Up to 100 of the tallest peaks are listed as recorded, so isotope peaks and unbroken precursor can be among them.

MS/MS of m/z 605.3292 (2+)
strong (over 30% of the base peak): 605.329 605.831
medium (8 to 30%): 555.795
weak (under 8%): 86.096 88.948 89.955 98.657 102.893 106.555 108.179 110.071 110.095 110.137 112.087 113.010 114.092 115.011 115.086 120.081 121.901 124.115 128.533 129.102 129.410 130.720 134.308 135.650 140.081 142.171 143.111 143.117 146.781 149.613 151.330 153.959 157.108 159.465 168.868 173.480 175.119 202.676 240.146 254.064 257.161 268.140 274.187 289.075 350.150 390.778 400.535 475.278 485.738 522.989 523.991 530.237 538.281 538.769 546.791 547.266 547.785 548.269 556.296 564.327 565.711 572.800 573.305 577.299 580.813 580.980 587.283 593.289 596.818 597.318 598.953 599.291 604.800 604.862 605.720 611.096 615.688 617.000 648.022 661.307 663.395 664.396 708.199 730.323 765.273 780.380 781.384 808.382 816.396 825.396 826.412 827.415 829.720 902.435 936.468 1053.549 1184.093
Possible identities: {"RQFDNFKRV": "very high, 99%"}
Molecular formula: C54H84N18O14
Precursor error: +2.0 ppm
Intensity explained: 74%
Protein: Acidic fibroblast growth factor intracellular-binding protein (FIBP, O43427)
Location: 136-144
Interpreted peaks: 112.09 (immonium R-NH3), 120.08 (immonium F), 257.16 (y2-NH3), 268.14 (b2-NH3), 274.19 (y2), 530.24 (b4-NH3), 538.28 (b8-NH3++), 546.79 (b8++), 547.27 (b4), 548.27 (b4 isotope), 596.82 (prec-NH3++), 597.32 (prec-NH3++ isotope), 605.33 (prec++), 605.83 (prec++ isotope), 661.31 (b5), 663.40 (y5), 664.40 (y5 isotope), 780.38 (a6), 781.38 (a6 isotope), 808.38 (b6), 936.47 (b7), 1053.55 (y8)

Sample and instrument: Biological source: Homo sapiens. Conditions of this sample: run type: fraction series; strain: SK-N-MC expressing HLA-A*02:01; material: cells; health: Ewing sarcoma; treatment: interferon gamma; dose: 100 IU/mL; time: 24 h; extract: HLA class I peptides (bb7.2 immunoprecipitation); fraction: 5. Was there a digestion step? No, the peptides were measured without protease treatment. For these measurements the instrument was Orbitrap Fusion and fragmentation was done by HCD.